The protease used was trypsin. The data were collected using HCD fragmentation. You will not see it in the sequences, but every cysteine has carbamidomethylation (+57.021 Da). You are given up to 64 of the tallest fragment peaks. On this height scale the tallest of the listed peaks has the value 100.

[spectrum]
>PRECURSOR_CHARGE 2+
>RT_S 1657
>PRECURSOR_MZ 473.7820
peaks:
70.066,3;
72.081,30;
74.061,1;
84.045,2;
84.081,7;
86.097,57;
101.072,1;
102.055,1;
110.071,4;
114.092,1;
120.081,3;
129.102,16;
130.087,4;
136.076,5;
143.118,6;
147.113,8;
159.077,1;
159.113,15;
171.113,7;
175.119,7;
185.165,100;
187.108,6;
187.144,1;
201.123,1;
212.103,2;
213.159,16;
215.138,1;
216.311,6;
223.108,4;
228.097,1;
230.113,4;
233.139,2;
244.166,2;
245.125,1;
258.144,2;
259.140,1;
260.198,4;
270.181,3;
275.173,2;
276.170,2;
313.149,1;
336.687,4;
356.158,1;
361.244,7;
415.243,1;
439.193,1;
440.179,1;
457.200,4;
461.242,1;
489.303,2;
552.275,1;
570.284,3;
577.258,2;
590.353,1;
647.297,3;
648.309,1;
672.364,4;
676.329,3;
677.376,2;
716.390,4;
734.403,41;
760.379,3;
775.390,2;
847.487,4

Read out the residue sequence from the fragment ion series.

A precursor at m/z 473.7820 with charge 2+ means a neutral mass of 945.549 Da.

With water plus a proton (19.018) as the starting point, the y ladder from the C-terminus reads:
y1 147.113: +128.095 = K
y2 260.198: +113.085 = L/I
y3 361.244: +101.046 = T
y4 489.303: +128.059 = Q
y5 590.353: +101.050 = T
y6 677.376: +87.023 = S
y7 734.403: +57.027 = G
y8 847.487: +113.084 = L/I
The last y ion falls 99.07 short of MH+, which corresponds to V

In the b series, reading runs from the N-terminus and begins at a proton (1.007):
b2 213.159: +212.152 = maybe L/I + V; order not shown
b3 270.181: +57.022 = G

This spectrum was matched to VIGSTQTIK, which has a computed mass of 945.549 Da. Telling L from I takes more than these masses.

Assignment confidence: 0.99
Assigned peaks: imm. V 72.081 | imm. T 74.061 | imm. Q-NH3 84.045 | imm. K-NH3 84.081 | imm. L/I 86.097 | imm. Q 101.072 | y1-H2O 129.102 | y1-NH3 130.087 | int. IG-CO 143.118 | y1 147.113 | int. IG 171.113 | a2 185.165 | int. TI-CO 187.144 | int. TQ-H2O 212.103 | b2 213.159 | int. TI 215.138 | int. TQ 230.113 | int. IGS 258.144 | y2 260.198 | b3 270.181 | y3 361.244 | y8-H2O++ 415.243 | y4 489.303 | y5 590.353 | y6 677.376 | y7-H2O 716.390 | y7 734.403 | y8 847.487